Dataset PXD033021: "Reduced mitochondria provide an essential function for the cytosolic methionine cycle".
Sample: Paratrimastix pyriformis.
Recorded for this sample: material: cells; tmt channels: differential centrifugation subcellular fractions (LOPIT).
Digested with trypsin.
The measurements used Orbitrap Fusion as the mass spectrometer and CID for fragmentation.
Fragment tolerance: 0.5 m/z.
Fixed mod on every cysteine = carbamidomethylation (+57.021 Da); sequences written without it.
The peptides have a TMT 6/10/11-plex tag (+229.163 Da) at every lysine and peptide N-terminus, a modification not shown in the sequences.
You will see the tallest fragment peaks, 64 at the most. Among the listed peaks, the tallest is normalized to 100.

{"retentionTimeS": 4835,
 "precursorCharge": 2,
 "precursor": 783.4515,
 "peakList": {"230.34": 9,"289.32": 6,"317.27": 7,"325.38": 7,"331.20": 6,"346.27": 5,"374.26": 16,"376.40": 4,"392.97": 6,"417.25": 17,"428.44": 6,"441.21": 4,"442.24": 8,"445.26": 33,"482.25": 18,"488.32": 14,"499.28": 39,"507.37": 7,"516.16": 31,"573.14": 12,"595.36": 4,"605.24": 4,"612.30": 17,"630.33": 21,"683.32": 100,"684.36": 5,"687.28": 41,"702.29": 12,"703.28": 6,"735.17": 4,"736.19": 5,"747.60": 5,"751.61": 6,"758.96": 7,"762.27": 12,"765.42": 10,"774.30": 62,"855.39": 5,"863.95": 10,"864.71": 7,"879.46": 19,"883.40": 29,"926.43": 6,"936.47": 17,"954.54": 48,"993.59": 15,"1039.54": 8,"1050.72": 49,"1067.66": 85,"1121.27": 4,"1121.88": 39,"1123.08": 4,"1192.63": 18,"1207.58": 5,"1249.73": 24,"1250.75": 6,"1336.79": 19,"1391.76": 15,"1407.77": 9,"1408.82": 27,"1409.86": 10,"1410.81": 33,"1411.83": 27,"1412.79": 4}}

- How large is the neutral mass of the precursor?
  1564.888 Da, found by subtracting 1.00728 from the m/z and multiplying the difference by 2.

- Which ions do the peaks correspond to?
  331.20: y(3), 499.28: y(5), 683.32: y(7), 879.46: y(9), 993.59: y(11), 1050.72: y(12), 1121.88: y(13), 1192.63: y(14), 1249.73: y(15), 317.27: b(1), 374.26: b(2), 445.26: b(3), 516.16: b(4), 573.14: b(5), 630.33: b(6), 687.28: b(7), 883.40: b(9), 954.54: b(10), 1067.66: b(11), 1391.76: b(15), 482.25: y(5)-NH3, 595.36: y(6)-NH3, 765.42: y(8)-NH3, 289.32: a(1), 346.27: a(2), 417.25: a(3), 488.32: a(4), 855.39: a(9), 926.43: a(10), 1039.54: a(11), 612.30: y(6) or b(6)-H2O, 936.47: y(10) or b(10)-H2O, 774.30: precursor-H2O++, 684.36: y(7) iso1, 1123.08: y(13) iso1, 1250.75: y(15) iso1

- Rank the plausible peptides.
  * SGAAGGGPVALPAGVR: 99%

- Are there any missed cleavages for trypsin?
  No site was missed.

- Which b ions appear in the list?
  b1, b2, b3, b4, b5, b6, b7, b9, b10, b11 and b15.

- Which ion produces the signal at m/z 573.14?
  Identity of m/z 573.14: b(5) - the first 5 residues (SGAAG), charge 1+.

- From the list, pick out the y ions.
  y3, y5, y7, y9, y11, y12, y13, y14 and y15.